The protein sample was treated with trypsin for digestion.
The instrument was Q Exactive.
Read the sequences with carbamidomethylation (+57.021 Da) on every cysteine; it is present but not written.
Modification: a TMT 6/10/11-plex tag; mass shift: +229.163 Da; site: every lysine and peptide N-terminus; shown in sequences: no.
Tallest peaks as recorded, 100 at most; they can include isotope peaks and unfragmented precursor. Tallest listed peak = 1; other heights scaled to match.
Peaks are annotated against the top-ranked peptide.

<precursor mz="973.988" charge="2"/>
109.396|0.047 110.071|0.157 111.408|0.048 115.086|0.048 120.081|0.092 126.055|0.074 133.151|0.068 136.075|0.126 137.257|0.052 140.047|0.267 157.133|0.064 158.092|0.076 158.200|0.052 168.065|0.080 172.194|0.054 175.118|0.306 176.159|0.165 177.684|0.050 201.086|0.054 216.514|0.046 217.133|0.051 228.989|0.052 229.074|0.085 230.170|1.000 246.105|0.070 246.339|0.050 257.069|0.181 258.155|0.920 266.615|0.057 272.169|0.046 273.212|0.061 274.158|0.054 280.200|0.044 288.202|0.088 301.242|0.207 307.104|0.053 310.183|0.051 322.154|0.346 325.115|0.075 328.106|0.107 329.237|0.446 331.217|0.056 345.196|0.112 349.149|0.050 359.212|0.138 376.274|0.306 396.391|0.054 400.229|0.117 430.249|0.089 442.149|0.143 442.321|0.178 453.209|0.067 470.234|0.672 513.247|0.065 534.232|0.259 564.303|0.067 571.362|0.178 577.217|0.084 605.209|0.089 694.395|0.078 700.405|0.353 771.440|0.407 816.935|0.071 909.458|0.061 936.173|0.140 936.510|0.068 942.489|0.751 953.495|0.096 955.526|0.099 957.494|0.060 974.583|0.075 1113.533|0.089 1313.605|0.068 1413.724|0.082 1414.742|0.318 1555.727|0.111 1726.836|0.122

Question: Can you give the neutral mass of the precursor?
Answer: 1945.961 Da, which is the difference m/z − 1.00728 multiplied by 2.

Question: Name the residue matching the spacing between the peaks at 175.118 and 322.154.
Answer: They sit 147.036 apart, and that matches methionine (M) with oxidation (residue mass 147.035).

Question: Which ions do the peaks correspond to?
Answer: 175.12: y(1) +R | 322.15: y(2) +M[Oxidation] | 534.23: y(4) +PD | 329.24: b(1) +V | 442.32: b(2) +I | 571.36: b(3) +E | 700.41: b(4) +E | 771.44: b(5) +A | 955.53: b(7) +PS | 158.09: y(1)-NH3 | 258.16: y(2)-CH4SO | 470.23: y(4)-CH4SO | 301.24: a(1) | 120.08: imm F | 230.17: cleaved tag

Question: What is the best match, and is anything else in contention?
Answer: VIEEAPSPFVDPDM[Oxidation]R 0.99

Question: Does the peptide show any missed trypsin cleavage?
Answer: The peptide contains none.

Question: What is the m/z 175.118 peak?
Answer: That's y(1) at m/z 175.118, in other words the last residue (R), charge 1+.